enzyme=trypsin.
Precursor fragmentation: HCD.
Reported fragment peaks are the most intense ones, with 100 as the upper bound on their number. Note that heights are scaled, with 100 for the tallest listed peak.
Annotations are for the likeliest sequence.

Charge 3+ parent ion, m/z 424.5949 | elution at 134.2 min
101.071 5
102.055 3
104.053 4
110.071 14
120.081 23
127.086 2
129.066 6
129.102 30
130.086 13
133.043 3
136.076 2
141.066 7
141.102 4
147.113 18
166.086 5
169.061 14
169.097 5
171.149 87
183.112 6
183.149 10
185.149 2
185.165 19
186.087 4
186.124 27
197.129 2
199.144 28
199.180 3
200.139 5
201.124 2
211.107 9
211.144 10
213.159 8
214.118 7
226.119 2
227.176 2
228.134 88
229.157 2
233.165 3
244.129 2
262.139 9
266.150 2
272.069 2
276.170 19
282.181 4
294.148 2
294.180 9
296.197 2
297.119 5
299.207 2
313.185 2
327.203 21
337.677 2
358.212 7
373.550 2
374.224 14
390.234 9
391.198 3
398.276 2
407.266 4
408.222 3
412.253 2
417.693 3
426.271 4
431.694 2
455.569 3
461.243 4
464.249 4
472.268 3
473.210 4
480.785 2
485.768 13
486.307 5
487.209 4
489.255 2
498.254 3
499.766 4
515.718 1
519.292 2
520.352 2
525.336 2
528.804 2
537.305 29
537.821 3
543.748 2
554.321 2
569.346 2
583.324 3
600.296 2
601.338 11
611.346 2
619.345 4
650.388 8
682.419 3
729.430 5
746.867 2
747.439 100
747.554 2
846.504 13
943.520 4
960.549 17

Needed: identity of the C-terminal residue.
The residue is lysine (K).

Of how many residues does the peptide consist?
A total of 11 residues.

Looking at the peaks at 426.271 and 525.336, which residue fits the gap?
The separation is 99.065, consistent with valine (V) at residue mass 99.068.

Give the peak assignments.
747.439: y6
228.134: int IN
171.149: a2
129.102: y1-H2O
537.305: y4
199.144: b2
186.124: int NV-CO
120.081: imm(F)
327.203: int VIN
276.170: int FK
185.165: int VI-CO
147.113: y1
960.549: y8
374.224: y6(2+)
130.086: y1-NH3
846.504: y7
601.338: int PIFKD
183.149: int PI-CO
211.144: int PI
390.234: y3
262.139: y2
650.388: y5
213.159: int VI
358.212: int PIF
214.118: int NV
200.139: int IN-CO
729.430: y6-H2O
486.307: int PIFK
426.271: b4
943.520: y8-NH3
391.198: int FKD
472.268: y8-NH3(2+)
525.336: b5
197.129: int VP
519.292: y4-H2O
398.276: a4
244.129: y2-H2O
528.804: y9-NH3(2+)
480.785: y8(2+)

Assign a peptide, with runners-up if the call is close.
VVINVPIFKDK - very strong, 99%

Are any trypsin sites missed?
1 skipped, after K9.

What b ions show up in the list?
b2, b4 and b5.

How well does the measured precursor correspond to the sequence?
A theoretical m/z of 424.5956 puts the error at -1.6 ppm.

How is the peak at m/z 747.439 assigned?
m/z 747.439 represents y6, namely the last 6 residues (PIFKDK), charge 1+.